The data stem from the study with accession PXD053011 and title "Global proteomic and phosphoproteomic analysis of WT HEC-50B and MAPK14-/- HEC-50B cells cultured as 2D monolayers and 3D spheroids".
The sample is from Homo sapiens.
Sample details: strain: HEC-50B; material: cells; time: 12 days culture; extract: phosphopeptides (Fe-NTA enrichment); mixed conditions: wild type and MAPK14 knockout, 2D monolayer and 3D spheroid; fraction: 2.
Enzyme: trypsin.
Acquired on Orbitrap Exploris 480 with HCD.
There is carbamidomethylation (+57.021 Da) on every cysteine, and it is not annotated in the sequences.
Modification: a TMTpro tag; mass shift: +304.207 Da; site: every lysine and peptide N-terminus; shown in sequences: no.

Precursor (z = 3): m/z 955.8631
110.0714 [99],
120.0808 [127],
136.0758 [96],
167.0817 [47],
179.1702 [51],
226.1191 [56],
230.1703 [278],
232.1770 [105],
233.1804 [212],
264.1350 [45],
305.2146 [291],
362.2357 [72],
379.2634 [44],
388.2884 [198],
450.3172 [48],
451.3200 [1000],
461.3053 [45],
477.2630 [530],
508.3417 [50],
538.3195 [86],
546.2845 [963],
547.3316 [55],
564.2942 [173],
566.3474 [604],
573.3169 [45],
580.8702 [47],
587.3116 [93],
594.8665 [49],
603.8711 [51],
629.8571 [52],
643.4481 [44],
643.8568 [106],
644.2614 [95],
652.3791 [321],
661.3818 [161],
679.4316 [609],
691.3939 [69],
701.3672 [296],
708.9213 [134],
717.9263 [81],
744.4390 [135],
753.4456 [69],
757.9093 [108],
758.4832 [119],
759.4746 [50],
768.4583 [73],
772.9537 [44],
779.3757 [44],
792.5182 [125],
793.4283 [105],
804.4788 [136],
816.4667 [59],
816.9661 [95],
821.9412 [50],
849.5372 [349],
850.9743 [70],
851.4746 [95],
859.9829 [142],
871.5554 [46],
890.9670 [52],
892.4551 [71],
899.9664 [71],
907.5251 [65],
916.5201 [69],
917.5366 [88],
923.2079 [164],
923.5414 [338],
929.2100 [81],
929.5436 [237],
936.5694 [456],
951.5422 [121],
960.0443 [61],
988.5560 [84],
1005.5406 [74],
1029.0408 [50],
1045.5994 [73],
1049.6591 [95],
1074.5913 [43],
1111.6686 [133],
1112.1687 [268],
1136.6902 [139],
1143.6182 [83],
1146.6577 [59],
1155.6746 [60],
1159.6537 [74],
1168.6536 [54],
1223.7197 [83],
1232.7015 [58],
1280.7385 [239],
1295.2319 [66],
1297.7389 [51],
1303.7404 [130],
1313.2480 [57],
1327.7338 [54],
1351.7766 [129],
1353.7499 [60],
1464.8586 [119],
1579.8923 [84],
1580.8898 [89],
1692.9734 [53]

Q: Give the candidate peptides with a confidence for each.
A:
- GDS(ph)PKIDLAGSSLSGILDK (99%)

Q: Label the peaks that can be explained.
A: 451.3200 (y1) | 566.3474 (y2) | 679.4316 (y3) | 792.5182 (y4) | 849.5372 (y5) | 936.5694 (y6) | 1049.6591 (y7) | 1136.6902 (y8) | 1223.7197 (y9) | 1280.7385 (y10) | 1351.7766 (y11) | 1464.8586 (y12) | 1579.8923 (y13) | 1692.9734 (y14) | 1111.6686 (y16²⁺) | 362.2357 (b1) | 477.2630 (b2) | 644.2614 (b3) | 587.3116 (b5²⁺) | 643.8568 (b6²⁺) | 701.3672 (b7²⁺) | 757.9093 (b8²⁺) | 793.4283 (b9²⁺) | 821.9412 (b10²⁺) | 546.2845 (b3-H3PO4) | 538.3195 (b5-H3PO4²⁺) | 594.8665 (b6-H3PO4²⁺) | 1303.7404 (b7-H3PO4) | 652.3791 (b7-H3PO4²⁺) | 708.9213 (b8-H3PO4²⁺) | 744.4390 (b9-H3PO4²⁺) | 772.9537 (b10-H3PO4²⁺) | 816.4667 (b11-H3PO4²⁺) | 859.9829 (b12-H3PO4²⁺) | 899.9664 (b12-H2O²⁺) | 916.5201 (b13-H3PO4²⁺) | 960.0443 (b14-H3PO4²⁺) | 988.5560 (b15-H3PO4²⁺) | 923.2079 (p-H3PO4³⁺) | 643.4481 (PKI internal) | 871.5554 (PKIDL internal) | 305.2146 (intact tag) | 816.9661 (b11-H3PO4²⁺ 13C) | 923.5414 (p-H3PO4³⁺ 13C) | 1112.1687 (y16²⁺ 13C) | 1580.8898 (y13 13C)

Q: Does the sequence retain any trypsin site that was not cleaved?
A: 1, on the C-terminal side of K5.

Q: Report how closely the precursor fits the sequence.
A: Theoretical m/z = 955.8645, thus error = -1.5 ppm.

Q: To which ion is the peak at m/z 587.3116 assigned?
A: Ion b5²⁺ is the peak at m/z 587.3116: the first 5 residues (GDSPK), charge 2+.